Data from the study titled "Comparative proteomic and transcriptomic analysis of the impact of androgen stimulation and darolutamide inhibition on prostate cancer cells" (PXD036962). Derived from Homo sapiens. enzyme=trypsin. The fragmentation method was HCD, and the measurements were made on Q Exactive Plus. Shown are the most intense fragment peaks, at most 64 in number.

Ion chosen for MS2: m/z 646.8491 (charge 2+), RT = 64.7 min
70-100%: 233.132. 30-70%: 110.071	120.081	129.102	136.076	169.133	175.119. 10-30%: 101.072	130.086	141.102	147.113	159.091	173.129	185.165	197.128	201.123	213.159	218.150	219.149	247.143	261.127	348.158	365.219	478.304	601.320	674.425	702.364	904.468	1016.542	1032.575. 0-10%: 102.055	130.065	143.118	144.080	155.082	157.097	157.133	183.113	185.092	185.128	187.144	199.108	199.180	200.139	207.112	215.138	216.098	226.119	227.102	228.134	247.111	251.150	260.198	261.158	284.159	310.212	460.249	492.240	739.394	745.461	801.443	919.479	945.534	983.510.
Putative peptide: M(ox)ISAEAPVLFAK
Match probability: 99%
Mods: oxidation on M1; Formula: C59H97N13O17S; Explained intensity: 45%; Bonds covered: 8 of 11; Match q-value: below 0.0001; From protein: Nuclear transcription factor Y subunit gamma (NFYC, Q13952); Taxon: Homo sapiens; Observed mass: 1291.684 Da; Order not shown by the fragments: M1-I2, A4-E5, P7-V8
Labelled peaks: a2 (233.132), Imm-F (120.081), y1-H2O (129.102), y10 (1032.575), y1 (147.113), y6 (674.425), b2 (261.127), y1-NH3 (130.086), b2-CH4SO (197.128), y4 (478.304), y2-NH3 (201.123), y3 (365.219), y2 (218.150), b3 (348.158), internal-PVL (310.212), y7 (745.461), Imm-E (102.055), y9 (945.534), b3-CH4SO (284.159), y2-H2O (200.139)